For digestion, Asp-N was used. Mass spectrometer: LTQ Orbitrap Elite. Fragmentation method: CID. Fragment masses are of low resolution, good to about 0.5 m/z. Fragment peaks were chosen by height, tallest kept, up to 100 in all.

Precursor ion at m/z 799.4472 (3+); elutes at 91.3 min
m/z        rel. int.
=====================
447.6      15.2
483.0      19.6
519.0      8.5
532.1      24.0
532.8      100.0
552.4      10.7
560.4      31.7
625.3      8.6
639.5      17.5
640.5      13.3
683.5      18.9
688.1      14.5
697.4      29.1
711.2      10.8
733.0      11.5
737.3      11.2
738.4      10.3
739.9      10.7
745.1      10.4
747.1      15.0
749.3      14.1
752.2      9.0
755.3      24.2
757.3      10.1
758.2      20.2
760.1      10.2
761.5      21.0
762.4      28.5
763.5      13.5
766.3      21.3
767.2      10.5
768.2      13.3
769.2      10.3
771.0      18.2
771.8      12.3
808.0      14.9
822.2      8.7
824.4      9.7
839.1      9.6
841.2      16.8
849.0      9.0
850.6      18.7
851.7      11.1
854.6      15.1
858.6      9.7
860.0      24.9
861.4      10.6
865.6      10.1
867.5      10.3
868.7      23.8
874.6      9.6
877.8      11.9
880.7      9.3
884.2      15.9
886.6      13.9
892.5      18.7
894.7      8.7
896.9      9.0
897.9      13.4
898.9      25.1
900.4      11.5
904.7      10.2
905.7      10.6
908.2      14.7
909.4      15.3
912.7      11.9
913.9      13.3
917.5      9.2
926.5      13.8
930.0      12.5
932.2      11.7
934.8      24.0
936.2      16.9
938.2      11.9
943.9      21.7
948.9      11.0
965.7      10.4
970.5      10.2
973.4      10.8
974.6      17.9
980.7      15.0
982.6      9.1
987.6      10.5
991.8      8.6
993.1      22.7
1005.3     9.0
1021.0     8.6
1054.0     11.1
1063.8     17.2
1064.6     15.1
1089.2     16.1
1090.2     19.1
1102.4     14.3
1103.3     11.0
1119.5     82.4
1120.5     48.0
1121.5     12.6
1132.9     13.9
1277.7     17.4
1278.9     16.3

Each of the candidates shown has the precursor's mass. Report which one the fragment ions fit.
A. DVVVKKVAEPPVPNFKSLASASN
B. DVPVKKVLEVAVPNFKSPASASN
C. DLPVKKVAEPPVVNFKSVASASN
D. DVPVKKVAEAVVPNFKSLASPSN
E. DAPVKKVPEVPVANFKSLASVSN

B (DVPVKKVLEVAVPNFKSPASASN). b and y ions matched: 8 for A, 17 for B, 8 for C, 11 for D and 9 for E.

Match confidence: 0.99
Explained peaks:
y11+: 1119.5
y11+ M+1: 1120.5
y11++: 560.4
b7+: 766.3
b18++: 974.6
b12++ or a6+: 639.5
b12+: 1277.7
b12+ M+1: 1278.9
b21++: 1089.2
b13++: 688.1
b7+ M+1: 767.2
b14++: 745.1
y17++: 865.6